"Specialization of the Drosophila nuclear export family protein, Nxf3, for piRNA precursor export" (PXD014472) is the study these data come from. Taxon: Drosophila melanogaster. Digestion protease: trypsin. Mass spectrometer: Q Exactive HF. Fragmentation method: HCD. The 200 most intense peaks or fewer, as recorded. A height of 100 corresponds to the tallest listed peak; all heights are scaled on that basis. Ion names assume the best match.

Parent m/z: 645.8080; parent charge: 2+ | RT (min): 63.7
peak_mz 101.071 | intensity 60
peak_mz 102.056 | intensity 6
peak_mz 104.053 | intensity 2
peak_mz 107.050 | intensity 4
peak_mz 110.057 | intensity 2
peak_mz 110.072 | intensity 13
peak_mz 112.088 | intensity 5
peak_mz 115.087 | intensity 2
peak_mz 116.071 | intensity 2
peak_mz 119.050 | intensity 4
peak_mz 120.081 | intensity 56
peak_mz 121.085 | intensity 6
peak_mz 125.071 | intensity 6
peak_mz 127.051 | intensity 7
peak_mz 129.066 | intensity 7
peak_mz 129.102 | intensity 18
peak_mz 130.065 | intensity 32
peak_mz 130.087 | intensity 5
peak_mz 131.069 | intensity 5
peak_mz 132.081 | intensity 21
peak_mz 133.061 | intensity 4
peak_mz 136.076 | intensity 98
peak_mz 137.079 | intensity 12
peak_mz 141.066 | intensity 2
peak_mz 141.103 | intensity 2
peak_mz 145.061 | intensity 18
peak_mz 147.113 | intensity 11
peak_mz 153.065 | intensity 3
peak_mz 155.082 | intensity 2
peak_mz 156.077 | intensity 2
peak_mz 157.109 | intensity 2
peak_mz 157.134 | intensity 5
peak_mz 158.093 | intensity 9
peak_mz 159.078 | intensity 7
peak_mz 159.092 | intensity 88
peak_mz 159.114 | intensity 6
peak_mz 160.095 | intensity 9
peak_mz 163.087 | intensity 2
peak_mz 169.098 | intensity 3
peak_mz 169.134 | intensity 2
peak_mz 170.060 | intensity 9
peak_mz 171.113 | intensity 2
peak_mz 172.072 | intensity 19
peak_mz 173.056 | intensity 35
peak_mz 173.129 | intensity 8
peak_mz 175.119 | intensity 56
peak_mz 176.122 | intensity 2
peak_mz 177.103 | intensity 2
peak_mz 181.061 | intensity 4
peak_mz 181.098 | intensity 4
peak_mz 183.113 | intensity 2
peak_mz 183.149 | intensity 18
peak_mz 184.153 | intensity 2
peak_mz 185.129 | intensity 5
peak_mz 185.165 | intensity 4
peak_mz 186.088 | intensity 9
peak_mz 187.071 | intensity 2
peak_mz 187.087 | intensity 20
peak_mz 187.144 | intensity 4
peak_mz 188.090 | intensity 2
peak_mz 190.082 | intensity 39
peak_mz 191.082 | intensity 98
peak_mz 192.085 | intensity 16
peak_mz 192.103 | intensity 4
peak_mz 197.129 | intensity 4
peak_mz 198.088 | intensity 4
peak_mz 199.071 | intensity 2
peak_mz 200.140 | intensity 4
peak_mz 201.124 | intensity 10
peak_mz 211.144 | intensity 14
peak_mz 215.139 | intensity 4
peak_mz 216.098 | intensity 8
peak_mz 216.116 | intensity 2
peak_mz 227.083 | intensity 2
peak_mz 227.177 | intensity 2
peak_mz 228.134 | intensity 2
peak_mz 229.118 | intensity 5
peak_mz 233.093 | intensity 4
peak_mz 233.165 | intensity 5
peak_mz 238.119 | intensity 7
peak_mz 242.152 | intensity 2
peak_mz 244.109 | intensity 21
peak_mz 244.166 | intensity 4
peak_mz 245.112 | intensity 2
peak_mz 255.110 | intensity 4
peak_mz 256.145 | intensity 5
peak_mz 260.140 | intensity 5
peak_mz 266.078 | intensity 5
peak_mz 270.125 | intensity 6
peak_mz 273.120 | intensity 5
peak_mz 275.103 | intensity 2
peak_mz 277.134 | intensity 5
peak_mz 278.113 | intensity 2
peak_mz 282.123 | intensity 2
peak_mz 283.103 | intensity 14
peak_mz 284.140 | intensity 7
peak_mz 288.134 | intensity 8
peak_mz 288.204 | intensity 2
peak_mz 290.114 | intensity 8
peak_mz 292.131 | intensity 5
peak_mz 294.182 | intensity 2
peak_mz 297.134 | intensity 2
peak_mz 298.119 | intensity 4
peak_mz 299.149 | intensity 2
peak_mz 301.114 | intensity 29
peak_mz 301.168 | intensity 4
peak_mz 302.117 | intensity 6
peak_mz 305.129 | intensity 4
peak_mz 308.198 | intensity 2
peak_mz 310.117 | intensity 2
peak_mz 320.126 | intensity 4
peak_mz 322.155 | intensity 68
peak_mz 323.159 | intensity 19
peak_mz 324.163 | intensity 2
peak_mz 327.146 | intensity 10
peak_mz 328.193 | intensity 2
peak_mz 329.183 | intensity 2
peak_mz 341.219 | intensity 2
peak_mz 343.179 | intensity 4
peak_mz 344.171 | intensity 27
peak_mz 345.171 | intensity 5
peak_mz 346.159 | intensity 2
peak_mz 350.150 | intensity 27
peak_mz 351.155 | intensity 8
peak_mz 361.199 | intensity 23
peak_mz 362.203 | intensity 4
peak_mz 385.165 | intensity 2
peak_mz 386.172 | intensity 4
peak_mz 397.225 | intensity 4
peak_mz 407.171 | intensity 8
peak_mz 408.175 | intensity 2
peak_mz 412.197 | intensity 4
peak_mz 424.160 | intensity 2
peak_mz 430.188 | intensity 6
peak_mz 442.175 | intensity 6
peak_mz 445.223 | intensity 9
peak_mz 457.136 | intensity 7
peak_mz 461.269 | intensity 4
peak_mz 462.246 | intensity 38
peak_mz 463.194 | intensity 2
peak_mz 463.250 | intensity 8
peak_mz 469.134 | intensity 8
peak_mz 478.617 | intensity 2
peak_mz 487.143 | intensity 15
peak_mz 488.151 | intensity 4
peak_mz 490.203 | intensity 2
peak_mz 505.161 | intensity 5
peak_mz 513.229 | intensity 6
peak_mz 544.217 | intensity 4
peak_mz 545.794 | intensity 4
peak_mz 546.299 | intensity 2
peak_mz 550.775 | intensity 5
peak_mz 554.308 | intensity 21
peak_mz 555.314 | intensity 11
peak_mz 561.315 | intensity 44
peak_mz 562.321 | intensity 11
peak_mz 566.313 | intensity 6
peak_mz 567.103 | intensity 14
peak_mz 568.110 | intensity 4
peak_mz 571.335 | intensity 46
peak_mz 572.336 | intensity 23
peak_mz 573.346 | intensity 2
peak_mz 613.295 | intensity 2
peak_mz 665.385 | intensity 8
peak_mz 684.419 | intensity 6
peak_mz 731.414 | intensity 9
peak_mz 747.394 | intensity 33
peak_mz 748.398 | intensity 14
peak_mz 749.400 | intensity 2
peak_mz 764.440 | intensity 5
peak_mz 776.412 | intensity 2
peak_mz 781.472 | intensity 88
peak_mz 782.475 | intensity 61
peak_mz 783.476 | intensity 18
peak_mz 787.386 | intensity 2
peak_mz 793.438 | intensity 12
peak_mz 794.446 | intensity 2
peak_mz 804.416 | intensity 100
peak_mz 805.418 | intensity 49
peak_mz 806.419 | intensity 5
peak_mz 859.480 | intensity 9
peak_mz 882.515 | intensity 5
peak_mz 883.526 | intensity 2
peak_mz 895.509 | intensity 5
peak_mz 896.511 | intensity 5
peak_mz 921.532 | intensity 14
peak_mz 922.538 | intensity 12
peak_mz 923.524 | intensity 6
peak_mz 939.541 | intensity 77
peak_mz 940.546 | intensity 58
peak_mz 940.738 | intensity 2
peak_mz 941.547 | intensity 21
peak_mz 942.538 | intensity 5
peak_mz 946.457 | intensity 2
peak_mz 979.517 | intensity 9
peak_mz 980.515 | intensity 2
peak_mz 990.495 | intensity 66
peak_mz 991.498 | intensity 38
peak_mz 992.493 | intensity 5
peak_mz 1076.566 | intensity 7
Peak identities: 175.119 -> y1; 361.199 -> y2; 462.246 -> y3; 561.315 -> y4; 747.394 -> y5; 804.416 -> y6; 990.495 -> y7; 173.056 -> b2; 301.114 -> b3; 544.217 -> b5; 157.109 -> y1-H2O; 158.093 -> y1-NH3; 344.171 -> y2-NH3; 445.223 -> y3-NH3; 787.386 -> y6-NH3; 550.775 -> y8-H2O++; 283.103 -> b3-H2O; 145.061 -> a2; 273.120 -> a3; 343.179 -> GWV internal; 430.188 -> WGW internal; 101.071 -> immonium Q; 112.088 -> immonium R-NH3; 159.092 -> immonium W; 160.095 -> immonium W M+1; 176.122 -> y1 M+1; 302.117 -> b3 M+1; 345.171 -> y2-NH3 M+1; 362.203 -> y2 M+1; 463.250 -> y3 M+1; 562.321 -> y4 M+1; 748.398 -> y5 M+1; 749.400 -> y5 M+2; 805.418 -> y6 M+1; 806.419 -> y6 M+2; 991.498 -> y7 M+1; 992.493 -> y7 M+2
Leading candidate: DGQWGWVTWR
P(correct): 99%
PTMs: none; Formula: C61H79N17O15; Theoretical neutral mass: 1289.5942 Da; Error: +5.6 ppm; Bond coverage: 8 of 9; Protein's organism: Drosophila melanogaster; Measured neutral mass: 1289.601 Da
Probable co-eluting peptide: YWGTPIPIWR, 2+, precursor 644.85. Ions: 350.150 -> b2; 407.171 -> b3; 571.335 -> y4; 684.419 -> y5; 781.472 -> y6; 882.515 -> y7; 939.541 -> y8